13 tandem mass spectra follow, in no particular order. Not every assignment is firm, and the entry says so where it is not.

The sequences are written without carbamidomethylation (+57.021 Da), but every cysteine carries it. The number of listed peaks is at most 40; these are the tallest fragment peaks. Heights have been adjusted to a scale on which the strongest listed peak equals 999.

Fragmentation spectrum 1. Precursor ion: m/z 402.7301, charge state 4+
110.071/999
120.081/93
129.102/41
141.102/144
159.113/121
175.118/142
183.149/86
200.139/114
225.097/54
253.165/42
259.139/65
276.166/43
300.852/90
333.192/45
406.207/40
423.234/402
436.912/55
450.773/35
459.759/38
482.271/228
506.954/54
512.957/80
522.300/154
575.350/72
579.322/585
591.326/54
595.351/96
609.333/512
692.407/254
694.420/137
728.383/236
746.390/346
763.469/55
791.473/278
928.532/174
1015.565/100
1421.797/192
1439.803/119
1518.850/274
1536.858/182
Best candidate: APIRPDIVHSVFTR - high, 99%
Bond coverage: 8 of 13; Measured neutral mass: 1606.891 Da; Stretches of unproven order: I3-V8
Ions assigned:
Imm-H 110.071
Imm-F 120.081
a2 141.102
y1 175.118
int. HS 225.097
y2-NH3 259.139
y2 276.166
y3-NH3 406.207
y3 423.234
int. IRPD 482.271
y13+++ 512.957
y4 522.300
int. PIRPD 579.322
y5-H2O 591.326
y5 609.333
int. PIRPDI 692.407
y6-H2O 728.383
y6 746.390
y12-H2O 1421.797
y12 1439.803
y13-H2O 1518.850
y13 1536.858

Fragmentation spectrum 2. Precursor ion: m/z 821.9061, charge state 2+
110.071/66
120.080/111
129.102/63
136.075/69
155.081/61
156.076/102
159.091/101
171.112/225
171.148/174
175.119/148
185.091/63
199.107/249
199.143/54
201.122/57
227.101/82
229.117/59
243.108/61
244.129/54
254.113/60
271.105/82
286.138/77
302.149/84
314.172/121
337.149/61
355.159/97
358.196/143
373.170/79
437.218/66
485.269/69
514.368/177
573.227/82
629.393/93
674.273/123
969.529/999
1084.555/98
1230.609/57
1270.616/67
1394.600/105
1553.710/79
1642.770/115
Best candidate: TPSSWDPQDDLLLR - high, 99%
Bond coverage: 8 of 13; Measured neutral mass: 1641.798 Da; Stretches of unproven order: T1-P2, P7-D9
Ions assigned:
Imm-W 159.091
a2 171.112
y1 175.119
int. PS 185.091
b2 199.107
int. DL-CO 201.122
int. DL 229.117
b3 286.138
b4-H2O 355.159
b4 373.170
y8++ 485.269
y4 514.368
int. PSSWD 573.227
y5 629.393
b6 674.273
y8 969.529
y9 1084.555

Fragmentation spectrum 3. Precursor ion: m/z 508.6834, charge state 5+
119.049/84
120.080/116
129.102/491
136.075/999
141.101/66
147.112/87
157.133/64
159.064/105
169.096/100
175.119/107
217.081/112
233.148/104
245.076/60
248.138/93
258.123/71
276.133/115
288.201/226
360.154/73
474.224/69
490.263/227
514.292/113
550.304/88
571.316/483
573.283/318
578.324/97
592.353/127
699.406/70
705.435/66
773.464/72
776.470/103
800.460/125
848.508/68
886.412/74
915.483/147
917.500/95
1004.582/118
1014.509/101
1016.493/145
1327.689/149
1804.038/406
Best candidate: KSEEVYPGRPLAIALDTKGPEIR - high, 99%
Bond coverage: 12 of 22; Measured neutral mass: 2538.381 Da; Stretches of unproven order: K1-E4, P7-A12, A14-L15, P20-E21
Ions assigned:
Imm-Y 136.075
y1 175.119
int. SE 217.081
y2 288.201
b4 474.224
y4 514.292
y10++ 550.304
y5 571.316
b5 573.283
int. PGRPLA 592.353
y6 699.406
y7 800.460
y8 915.483
b12 1327.689
y17 1804.038

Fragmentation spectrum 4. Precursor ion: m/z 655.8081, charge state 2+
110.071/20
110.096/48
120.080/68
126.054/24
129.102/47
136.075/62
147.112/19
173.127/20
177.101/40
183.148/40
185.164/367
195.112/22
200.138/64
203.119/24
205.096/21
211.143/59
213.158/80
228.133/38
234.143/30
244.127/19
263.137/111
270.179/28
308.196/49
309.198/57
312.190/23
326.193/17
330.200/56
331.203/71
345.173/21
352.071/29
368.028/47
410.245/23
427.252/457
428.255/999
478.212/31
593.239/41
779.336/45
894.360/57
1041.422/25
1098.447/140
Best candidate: VIGFDSVDDESK - high, 99%
Bond coverage: 8 of 11; Measured neutral mass: 1309.602 Da; Stretches of unproven order: V1-I2, S6-V7, D9-E10
Ions assigned:
Imm-F 120.080
y1-H2O 129.102
y1 147.112
a2 185.164
b2 213.158
y2 234.143
b3 270.179
y3-H2O 345.173
y4 478.212
y5 593.239
y7 779.336
y8 894.360
y9 1041.422
y10 1098.447

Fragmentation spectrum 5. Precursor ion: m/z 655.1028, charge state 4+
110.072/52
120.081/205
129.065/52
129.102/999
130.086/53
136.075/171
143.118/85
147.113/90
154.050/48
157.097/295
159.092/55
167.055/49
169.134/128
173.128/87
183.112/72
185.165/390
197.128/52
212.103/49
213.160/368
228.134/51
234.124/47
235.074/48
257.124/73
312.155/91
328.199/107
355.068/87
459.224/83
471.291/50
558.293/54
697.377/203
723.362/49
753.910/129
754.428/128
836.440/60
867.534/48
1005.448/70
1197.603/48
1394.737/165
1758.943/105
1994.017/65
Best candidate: GVAGAGVISMYDQLQM(+15.99)ILFGKKFK - very low, 35% / GVAGAGVISM(+15.99)YDQLQMILFGKKFK - very low, 25%
Measured neutral mass: 2616.382 Da
Ions assigned (top candidate):
Imm-F 120.081
a2 129.102
y1-NH3 130.086
Imm-Y 136.075
y1 147.113
b2 157.097
b3 228.134
int. AGAG 257.124
y7 867.534

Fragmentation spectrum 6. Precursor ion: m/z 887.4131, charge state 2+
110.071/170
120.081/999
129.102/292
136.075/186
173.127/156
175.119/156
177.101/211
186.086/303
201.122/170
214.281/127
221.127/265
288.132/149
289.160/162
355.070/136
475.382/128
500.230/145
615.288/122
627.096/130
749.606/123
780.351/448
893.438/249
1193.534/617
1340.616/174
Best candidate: GAGFTFGQDISEQFNR - fairly high, 90%
Bond coverage: 7 of 15; Measured neutral mass: 1772.812 Da; Stretches of unproven order: G1-G3, F4-T5, G7-D9, S11-F14
Ions assigned:
Imm-F 120.081
int. IS-CO 173.127
y1 175.119
b3 186.086
int. IS 201.122
y2 289.160
y6 780.351
y7 893.438
y10 1193.534
y11 1340.616

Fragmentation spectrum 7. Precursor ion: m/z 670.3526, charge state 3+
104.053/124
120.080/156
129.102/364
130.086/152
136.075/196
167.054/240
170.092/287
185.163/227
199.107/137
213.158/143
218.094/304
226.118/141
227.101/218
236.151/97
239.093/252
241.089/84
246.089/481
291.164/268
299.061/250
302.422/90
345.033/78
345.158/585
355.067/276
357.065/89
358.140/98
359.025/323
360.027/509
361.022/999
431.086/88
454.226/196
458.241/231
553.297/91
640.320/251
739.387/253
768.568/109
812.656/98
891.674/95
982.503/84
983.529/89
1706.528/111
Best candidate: NMVIVPEM(+15.99)IGSVIGVYSGK - fairly high, 90%
Bond coverage: 6 of 18; Measured neutral mass: 2008.036 Da; Stretches of unproven order: N1-M2, V5-G14, S17-K19
Ions assigned:
Imm-M 104.053
y1-H2O 129.102
y1-NH3 130.086
Imm-Y 136.075
a2 218.094
b2 246.089
y3 291.164
b3 345.158
y4 454.226
b4 458.241
y5 553.297

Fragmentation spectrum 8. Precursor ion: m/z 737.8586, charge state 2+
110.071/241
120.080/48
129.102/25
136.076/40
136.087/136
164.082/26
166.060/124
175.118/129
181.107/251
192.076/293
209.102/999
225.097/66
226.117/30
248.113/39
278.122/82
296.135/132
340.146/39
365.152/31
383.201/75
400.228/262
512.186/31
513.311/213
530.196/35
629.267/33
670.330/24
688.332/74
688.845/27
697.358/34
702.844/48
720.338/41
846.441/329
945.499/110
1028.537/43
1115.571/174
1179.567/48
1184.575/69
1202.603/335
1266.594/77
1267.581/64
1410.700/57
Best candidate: AHSSM(+15.99)VGFELPQR - high, 99%
Bond coverage: 7 of 12; Measured neutral mass: 1473.703 Da; Stretches of unproven order: A1-H2, S4-M5, G7-E9, P11-Q12
Ions assigned:
Imm-H 110.071
Imm-F 120.080
y1 175.118
a2 181.107
b2 209.102
int. HS 225.097
int. PQ 226.117
b3-H2O 278.122
b3 296.135
b4-H2O 365.152
y3-NH3 383.201
y3 400.228
b5-H2O 512.186
y4 513.311
b5 530.196
b6 629.267
y7 846.441
y8 945.499
y10-CH4SO 1115.571
y10 1179.567
y11-CH4SO 1202.603
y11 1266.594

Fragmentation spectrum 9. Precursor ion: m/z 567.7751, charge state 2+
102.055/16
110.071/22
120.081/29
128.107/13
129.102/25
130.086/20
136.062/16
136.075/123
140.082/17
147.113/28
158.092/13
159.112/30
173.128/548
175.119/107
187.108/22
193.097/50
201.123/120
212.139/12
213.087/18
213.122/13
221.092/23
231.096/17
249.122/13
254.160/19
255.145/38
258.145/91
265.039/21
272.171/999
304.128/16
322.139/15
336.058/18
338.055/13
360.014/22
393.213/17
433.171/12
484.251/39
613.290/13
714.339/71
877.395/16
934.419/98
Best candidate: SLGYTEPDPR - high, 99%
Bond coverage: 7 of 9; Measured neutral mass: 1133.536 Da; Stretches of unproven order: S1-L2, P7-D8
Ions assigned:
Imm-E 102.055
Imm-Y 136.075
y1-NH3 158.092
a2 173.128
y1 175.119
int. GY-CO 193.097
b2 201.123
int. PD 213.087
int. GY 221.092
int. TE 231.096
y2-H2O 254.160
y2-NH3 255.145
b3 258.145
y2 272.171
int. GYT-H2O 304.128
int. GYT 322.139
y4 484.251
y5 613.290
y6 714.339
y7 877.395
y8 934.419

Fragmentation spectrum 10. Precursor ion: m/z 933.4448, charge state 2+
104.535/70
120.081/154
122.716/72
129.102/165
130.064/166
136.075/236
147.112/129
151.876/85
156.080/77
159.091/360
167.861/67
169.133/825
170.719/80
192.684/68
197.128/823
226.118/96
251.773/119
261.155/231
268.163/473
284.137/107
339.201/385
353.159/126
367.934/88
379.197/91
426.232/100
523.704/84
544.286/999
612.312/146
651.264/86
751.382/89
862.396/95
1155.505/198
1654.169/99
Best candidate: WSPVAAVGFEYDPWNK - fairly high, 90%
Bond coverage: 5 of 15; Measured neutral mass: 1864.875 Da; Stretches of unproven order: W1-A6, G8-D12, P13-W14
Ions assigned:
Imm-F 120.081
y1-H2O 129.102
Imm-Y 136.075
y1 147.112
Imm-W 159.091
y2 261.155
int. PVA 268.163
int. PVAA 339.201
b3-H2O 353.159
y4 544.286
b6 612.312
y9 1155.505

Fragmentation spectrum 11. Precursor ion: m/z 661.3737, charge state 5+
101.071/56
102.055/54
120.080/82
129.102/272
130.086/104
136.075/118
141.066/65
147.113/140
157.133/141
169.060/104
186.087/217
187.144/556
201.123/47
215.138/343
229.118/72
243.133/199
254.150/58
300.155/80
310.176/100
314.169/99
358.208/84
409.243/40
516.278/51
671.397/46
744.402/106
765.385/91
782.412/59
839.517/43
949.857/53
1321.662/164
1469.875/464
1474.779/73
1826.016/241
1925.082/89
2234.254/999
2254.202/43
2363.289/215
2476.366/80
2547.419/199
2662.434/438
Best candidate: TLLEAIDAIEPPTRPTDKPLRLPLQDVYK - fairly high, 90%
Bond coverage: 11 of 28; Measured neutral mass: 3301.832 Da; Stretches of unproven order: T1-L2, L3-I6, P11-D17, P19-D26
Ions assigned:
Imm-Q 101.071
Imm-E 102.055
y1-H2O 129.102
y1-NH3 130.086
Imm-Y 136.075
y1 147.113
a2 187.144
int. ID-CO 201.123
b2 215.138
int. ID 229.118
int. LE 243.133
int. AID 300.155
y2 310.176
int. LEA 314.169
y3 409.243
y11++ 671.397
y12 1469.875
y19 2234.254
y20 2363.289
y21 2476.366
y22 2547.419
y23 2662.434

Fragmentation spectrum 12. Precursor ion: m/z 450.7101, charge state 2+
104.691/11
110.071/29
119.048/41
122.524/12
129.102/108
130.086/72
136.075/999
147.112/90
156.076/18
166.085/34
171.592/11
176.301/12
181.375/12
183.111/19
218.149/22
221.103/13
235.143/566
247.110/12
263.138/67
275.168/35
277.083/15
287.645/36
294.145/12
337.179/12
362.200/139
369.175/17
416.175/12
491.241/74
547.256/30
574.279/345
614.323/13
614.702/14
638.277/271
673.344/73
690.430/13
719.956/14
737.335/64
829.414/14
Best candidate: YVM(+15.99)ESGAK - high, 99%
Bond coverage: 7 of 7; Measured neutral mass: 899.406 Da; Stretches of unproven order: none
Ions assigned:
y1-H2O 129.102
y1-NH3 130.086
Imm-Y 136.075
y1 147.112
y2 218.149
a2 235.143
int. VM(+15.99) 247.110
b2 263.138
y3 275.168
int. M(+15.99)E 277.083
y7-CH4SO++ 337.179
y4 362.200
y7++ 369.175
y5 491.241
y6-CH4SO 574.279
y6 638.277
y7-CH4SO 673.344
y7 737.335

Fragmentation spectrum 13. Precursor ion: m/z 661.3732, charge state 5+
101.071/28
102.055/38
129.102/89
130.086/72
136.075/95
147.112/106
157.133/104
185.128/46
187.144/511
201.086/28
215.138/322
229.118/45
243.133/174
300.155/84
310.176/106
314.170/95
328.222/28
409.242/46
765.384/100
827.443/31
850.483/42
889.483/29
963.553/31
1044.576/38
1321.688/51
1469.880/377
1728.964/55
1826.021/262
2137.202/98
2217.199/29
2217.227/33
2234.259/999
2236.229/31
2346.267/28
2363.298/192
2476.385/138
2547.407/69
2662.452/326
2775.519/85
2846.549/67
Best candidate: TLLEAIDAIEPPTRPTDKPLRLPLQDVYK - high, 98%
Bond coverage: 14 of 28; Measured neutral mass: 3301.830 Da; Stretches of unproven order: T1-L2, P12-D17, K18-D26
Ions assigned:
Imm-Q 101.071
Imm-E 102.055
y1-H2O 129.102
y1-NH3 130.086
Imm-Y 136.075
y1 147.112
int. AI-CO 157.133
int. AI 185.128
a2 187.144
int. EA 201.086
b2 215.138
int. ID 229.118
int. LE 243.133
int. AID 300.155
y2 310.176
int. LEA 314.170
b3 328.222
y3 409.242
b8 827.443
y12 1469.880
y18 2137.202
y19-NH3 2217.227
y19 2234.259
y20-NH3 2346.267
y20 2363.298
y21 2476.385
y22 2547.407
y23 2662.452
y24 2775.519
y25 2846.549

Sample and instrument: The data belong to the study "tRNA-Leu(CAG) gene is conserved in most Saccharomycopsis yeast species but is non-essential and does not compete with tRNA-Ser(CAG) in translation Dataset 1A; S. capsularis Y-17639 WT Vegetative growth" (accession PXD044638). The biological source of the sample is Saccharomycopsis capsularis. Cleaved with trypsin. The instrument was Q Exactive. The peak lists were processed by MaxQuant, which moves fragments of known charge to their 1+ m/z.